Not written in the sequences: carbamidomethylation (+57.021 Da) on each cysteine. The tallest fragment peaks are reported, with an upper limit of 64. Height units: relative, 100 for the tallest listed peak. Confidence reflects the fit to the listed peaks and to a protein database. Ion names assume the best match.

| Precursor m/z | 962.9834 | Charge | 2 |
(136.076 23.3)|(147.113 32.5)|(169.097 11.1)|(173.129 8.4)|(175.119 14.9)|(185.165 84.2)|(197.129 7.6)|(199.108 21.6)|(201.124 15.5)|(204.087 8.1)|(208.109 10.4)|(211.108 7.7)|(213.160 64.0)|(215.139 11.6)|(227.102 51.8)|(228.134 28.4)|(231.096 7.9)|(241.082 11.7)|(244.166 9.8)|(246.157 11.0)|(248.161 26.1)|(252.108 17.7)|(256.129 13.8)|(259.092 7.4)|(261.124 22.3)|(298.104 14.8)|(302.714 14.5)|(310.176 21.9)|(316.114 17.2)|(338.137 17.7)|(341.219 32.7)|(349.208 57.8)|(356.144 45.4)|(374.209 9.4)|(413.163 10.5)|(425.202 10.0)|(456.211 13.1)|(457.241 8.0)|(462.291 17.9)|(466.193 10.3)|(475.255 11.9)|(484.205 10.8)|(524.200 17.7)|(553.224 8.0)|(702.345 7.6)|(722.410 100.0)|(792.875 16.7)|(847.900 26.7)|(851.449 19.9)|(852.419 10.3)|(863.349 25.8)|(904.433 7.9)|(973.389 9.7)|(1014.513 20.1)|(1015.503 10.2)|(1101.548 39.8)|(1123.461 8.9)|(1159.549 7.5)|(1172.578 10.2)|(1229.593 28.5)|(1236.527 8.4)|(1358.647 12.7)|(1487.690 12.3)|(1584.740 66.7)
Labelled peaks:
147.113  y1 +K
248.161  y2 +T
349.208  y3 +T
462.291  y4 +I
722.410  y6 +PY
851.449  y7 +E
1014.513  y8 +Y
1101.548  y9 +S
1172.578  y10 +A
1229.593  y11 +G
1358.647  y12 +E
1487.690  y13 +E
1584.740  y14 +P
792.875  y14^2
213.160  b2 +IV
341.219  b3 +Q
847.900  y15-18^2
185.165  a2
197.129  internal-IT-18
199.108  internal-PE-28
215.139  internal-IT
227.102  internal-PE
228.134  internal-VQ
231.096  internal-EE-28
241.082  internal-EE-18
259.092  internal-EE
261.124  internal-PY
298.104  internal-EEG-18
316.114  internal-EEG
338.137  internal-PEE-18
356.144  internal-PEE
374.209  internal-PYI
413.163  internal-PEEG
475.255  internal-PYIT
484.205  internal-QPEE
136.076  immonium Y
Shortlist:
1. IVQPEEGASYEPYITTK (almost certain, 99%)
Modified residues: none
Elemental formula: C87H133N19O30
Share of listed intensity explained: 75%
Backbone bonds with an ion: 14 of 16
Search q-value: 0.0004
Protein match: 10-formyltetrahydrofolate dehydrogenase (alh-3, G5ECV9)
Position in protein: 197-213
Protein's organism: Caenorhabditis elegans
Residues whose order the peaks leave open: I1-V2, P12-Y13

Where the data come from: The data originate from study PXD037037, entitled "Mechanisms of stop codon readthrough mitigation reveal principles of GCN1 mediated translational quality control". Species in the dataset: Caenorhabditis elegans and Homo sapiens. Cleavage enzyme: trypsin. The mass spectrometer used was Q Exactive HF, with HCD as the fragmentation method.